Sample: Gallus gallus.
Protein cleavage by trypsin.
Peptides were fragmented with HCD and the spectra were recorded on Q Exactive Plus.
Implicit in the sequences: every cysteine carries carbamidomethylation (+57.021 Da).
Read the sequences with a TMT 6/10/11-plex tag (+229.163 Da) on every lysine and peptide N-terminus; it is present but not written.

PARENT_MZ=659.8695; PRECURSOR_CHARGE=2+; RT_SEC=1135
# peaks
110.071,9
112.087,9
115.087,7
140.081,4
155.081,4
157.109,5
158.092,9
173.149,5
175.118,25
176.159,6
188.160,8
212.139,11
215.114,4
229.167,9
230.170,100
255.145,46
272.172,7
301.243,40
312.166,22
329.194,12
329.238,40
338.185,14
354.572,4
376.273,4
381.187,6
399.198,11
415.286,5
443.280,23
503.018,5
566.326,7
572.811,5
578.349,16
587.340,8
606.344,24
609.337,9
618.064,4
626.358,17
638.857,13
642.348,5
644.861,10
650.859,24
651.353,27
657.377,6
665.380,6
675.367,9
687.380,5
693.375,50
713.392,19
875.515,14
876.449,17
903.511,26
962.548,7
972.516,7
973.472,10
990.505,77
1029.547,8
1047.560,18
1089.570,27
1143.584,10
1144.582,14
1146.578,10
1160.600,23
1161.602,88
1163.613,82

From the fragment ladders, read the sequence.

The precursor appears at m/z 659.8695 with charge 2+; its neutral mass is 1317.724 Da.

y series, read from the C-terminus, starting from water plus a proton (19.018):
y1 175.118: +156.100 = R
y2 272.172: +97.054 = P
y3 329.194: +57.022 = G
y? 626.358: +297.164 = a stretch that the mass alone does not identify
y? 713.392: +87.034 = S
y? 876.449: +163.057 = Y
y? 990.505: +114.056 = N
Beyond the last y ion, up to the whole peptide (MH+): 328.23 = V with the terminal +229.16

b ladder from the N-terminus, baseline proton = 1.007:
b1 329.238: +328.231 = V with the terminal +229.16
b2 443.280: +114.042 = N
b3 606.344: +163.064 = Y
b4 693.375: +87.031 = S
b6 903.511: +210.136 = a mass that would fit L/I + P
b8 1047.560: +144.049 = a mass that would fit G + S
Mass difference, last b ion to MH+ minus H2O: 253.16 = a mass that would fit P + R

Given the precursor mass, the b ion at 903.511 and the y ion at 329.194 break bonds that are 87.03 apart: S

Combined: VNYS[210.136]SGPR. These steps give only the mass of each gap.

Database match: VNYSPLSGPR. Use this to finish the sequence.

210.136 = PL (calculated 210.137)
The peptide's calculated mass is 1317.724 Da.

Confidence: high
What each peak is:
112.087: imm. R-NH3
155.081: internal GP
157.109: y1-H2O+
158.092: y1-NH3+
175.118: y1+
230.170: tag ion
255.145: y2-NH3+
272.172: y2+
301.243: a1+
312.166: y3-NH3+
329.194: y3+
329.238: b1+
399.198: y4-NH3+
415.286: a2+
443.280: b2+
578.349: a3+
606.344: b3+
609.337: y6-NH3+
626.358: y6+
650.859: precursor-H2O++
651.353: precursor-NH3++
665.380: a4+
675.367: b4-H2O+
693.375: b4+
713.392: y7+
875.515: a6+
876.449: y8+
903.511: b6+
973.472: y9-NH3+
990.505: y9+
1029.547: b8-H2O+
1047.560: b8+